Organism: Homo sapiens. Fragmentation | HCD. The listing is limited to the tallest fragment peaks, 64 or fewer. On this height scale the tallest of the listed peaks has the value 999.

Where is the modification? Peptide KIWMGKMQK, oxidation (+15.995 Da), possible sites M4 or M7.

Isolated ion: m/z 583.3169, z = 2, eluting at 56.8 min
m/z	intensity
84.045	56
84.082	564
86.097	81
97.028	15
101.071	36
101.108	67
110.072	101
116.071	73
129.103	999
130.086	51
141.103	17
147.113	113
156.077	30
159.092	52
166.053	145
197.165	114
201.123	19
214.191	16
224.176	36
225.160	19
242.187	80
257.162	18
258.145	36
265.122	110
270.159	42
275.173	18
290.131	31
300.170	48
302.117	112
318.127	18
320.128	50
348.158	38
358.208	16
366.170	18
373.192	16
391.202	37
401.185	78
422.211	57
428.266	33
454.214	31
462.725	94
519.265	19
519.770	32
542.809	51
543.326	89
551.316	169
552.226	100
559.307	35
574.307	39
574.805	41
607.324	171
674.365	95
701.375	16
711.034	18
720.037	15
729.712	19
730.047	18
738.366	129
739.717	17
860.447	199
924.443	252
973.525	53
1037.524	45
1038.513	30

Assigned site M7: KIWMGKM[Oxidation]QK. y3 at 422.211, b4 at 559.307 and y5 at 607.324: consistent with M7, not with M4.

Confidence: very strong, 99%
Matched peaks: 84.045 (imm(Q-NH3)) | 84.082 (imm(K-NH3)) | 86.097 (imm(L/I)) | 101.071 (imm(Q)) | 101.108 (a1) | 129.103 (y1-H2O) | 130.086 (y1-NH3) | 147.113 (y1) | 159.092 (imm(W)) | 214.191 (a2) | 224.176 (b2-H2O) | 225.160 (b2-NH3) | 242.187 (b2) | 257.162 (y2-H2O) | 258.145 (y2-NH3) | 275.173 (y2) | 358.208 (y3-CH4SO) | 422.211 (y3) | 428.266 (b3) | 454.214 (y7-NH3++) | 462.725 (y7++) | 519.265 (y8++) | 543.326 (y5-CH4SO) | 551.316 (precursor-CH4SO++) | 559.307 (b4) | 574.307 (precursor-H2O++) | 574.805 (precursor-NH3++) | 607.324 (y5) | 674.365 (y6-CH4SO) | 738.366 (y6) | 860.447 (y7-CH4SO) | 924.443 (y7) | 973.525 (y8-CH4SO) | 1037.524 (y8)